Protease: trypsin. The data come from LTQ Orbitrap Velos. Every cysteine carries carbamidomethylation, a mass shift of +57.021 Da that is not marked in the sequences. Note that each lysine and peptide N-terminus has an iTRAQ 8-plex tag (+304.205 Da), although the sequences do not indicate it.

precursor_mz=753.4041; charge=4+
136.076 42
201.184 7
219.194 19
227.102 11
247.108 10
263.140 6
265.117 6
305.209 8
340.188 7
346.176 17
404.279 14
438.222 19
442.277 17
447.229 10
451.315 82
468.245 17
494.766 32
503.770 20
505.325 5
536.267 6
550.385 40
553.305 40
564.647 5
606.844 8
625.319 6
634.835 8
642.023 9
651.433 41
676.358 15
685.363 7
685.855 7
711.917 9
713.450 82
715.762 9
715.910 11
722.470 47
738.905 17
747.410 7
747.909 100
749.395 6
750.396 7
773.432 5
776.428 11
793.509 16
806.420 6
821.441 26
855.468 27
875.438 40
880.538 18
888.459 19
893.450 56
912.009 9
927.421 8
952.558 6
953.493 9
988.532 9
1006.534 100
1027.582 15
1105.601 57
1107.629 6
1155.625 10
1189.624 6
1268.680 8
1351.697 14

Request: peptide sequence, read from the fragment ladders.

Precursor at m/z 753.4041 and 4+, hence neutral mass 3009.587 Da.

y ladder as read from the C-terminus, with water plus a proton (19.018) as the base:
y1 451.315: +432.297 = K(+304.21)
y2 550.385: +99.070 = V
y3 651.433: +101.048 = T
y4 722.470: +71.037 = A
y5 793.509: +71.039 = A
y6 880.538: +87.029 = S
y7 1027.582: +147.044 = M(+15.99)
y8 1155.625: +128.043 = Q
The last y ion falls 1854.97 short of MH+, which corresponds to an unresolved gap

The b series goes from the N-terminus, and its starting value is a proton (1.007):
b1 404.279: +403.272 = V with the terminal +304.21
b2 505.325: +101.046 = T
b4 749.395: +244.070 = a gap, perhaps D + E, or M(+15.99) + P
b5 806.420: +57.025 = G
b6 893.450: +87.030 = S
b7 1006.534: +113.084 = L/I
b8 1105.601: +99.067 = V

Given the precursor mass, the b ion at 1105.601 and the y ion at 1155.625 break bonds that are 750.38 apart: an unresolved gap

Together the steps give VT[244.070 Da]GSLV[750.38 Da]QM(+15.99)SAATVK, with each open stretch written as its mass. L = Leu or Ile.

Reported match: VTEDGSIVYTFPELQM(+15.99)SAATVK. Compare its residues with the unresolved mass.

244.070 Da is ED, whose residues add up to 244.070.
750.38 Da is YTFPEL, whose residues add up to 750.359.
Its calculated mass is 3009.583 Da, and the precursor gives 3009.587.

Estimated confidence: 99%
Peaks accounted for: 451.32 -> y1 | 550.39 -> y2 | 651.43 -> y3 | 722.47 -> y4 | 793.51 -> y5 | 880.54 -> y6 | 1027.58 -> y7 | 1155.63 -> y8 | 747.91 -> y11++ | 821.44 -> y12++ | 953.49 -> y14++ | 404.28 -> b1 | 505.33 -> b2 | 749.40 -> b4 | 806.42 -> b5 | 893.45 -> b6 | 1006.53 -> b7 | 1105.60 -> b8 | 715.91 -> y11-CH4SO++ | 738.91 -> y11-H2O++ | 875.44 -> b6-H2O | 988.53 -> b7-H2O | 1351.70 -> b10-H2O | 227.10 -> int(PE) | 247.11 -> int(YT-H2O) | 263.14 -> int(VY) | 265.12 -> int(YT) | 340.19 -> int(PEL) | 346.18 -> int(TFP) | 468.25 -> int(PELQ) | 136.08 -> Imm-Y | 305.21 -> cleaved tag